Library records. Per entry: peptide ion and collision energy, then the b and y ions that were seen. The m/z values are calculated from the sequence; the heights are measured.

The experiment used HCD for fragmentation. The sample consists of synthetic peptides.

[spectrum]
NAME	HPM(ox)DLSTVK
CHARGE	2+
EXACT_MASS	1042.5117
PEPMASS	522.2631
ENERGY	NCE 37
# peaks
[147.113 999] = y1
[235.119 769] = b2
[246.181 280] = y2
[347.229 130] = y3
[434.261 120] = y4
[453.734 410] = y8++
[497.181 170] = b4
[547.345 160] = y5
[610.265 150] = b5
[662.372 250] = y6
[697.297 130] = b6
[798.345 200] = b7
[809.407 150] = y7
[897.413 40] = b8
[906.460 250] = y8

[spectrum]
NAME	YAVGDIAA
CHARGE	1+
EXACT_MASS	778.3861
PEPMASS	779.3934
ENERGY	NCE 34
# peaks
[161.092 70] = y2
[235.108 999] = b2
[274.176 70] = y3
[334.176 300] = b3
[391.198 100] = b4
[506.225 949] = b5
[545.293 120] = y6
[619.309 280] = b6
[690.346 90] = b7

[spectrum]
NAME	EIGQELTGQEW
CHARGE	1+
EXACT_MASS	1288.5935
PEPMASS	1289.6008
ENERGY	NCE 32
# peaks
[205.097 263] = y1
[243.134 298] = b2
[334.140 210] = y2
[428.214 999] = b4
[462.198 123] = y3
[557.257 806] = b5
[620.267 333] = y5
[670.341 421] = b6
[733.352 245] = y6
[771.388 228] = b7
[956.468 140] = b9

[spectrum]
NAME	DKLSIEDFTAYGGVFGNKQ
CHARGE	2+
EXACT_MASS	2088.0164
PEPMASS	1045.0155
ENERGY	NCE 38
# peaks
[147.076 741] = y1
[244.129 967] = b2
[275.171 612] = y2
[357.213 999] = b3
[389.214 193] = y3
[444.245 354] = b4
[446.236 435] = y4
[593.304 532] = y5
[749.394 161] = y7
[801.399 145] = b7
[806.416 306] = y8
[969.479 258] = y9
[1040.516 177] = y10

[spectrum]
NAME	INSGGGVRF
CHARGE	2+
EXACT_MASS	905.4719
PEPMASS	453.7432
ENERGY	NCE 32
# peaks
[166.086 440] = y1
[228.134 230] = b2
[315.166 50] = b3
[322.187 40] = y2
[421.256 70] = y3
[478.277 100] = y4
[535.299 290] = y5
[592.320 370] = y6
[679.352 999] = y7
[741.400 30] = b8
[793.395 430] = y8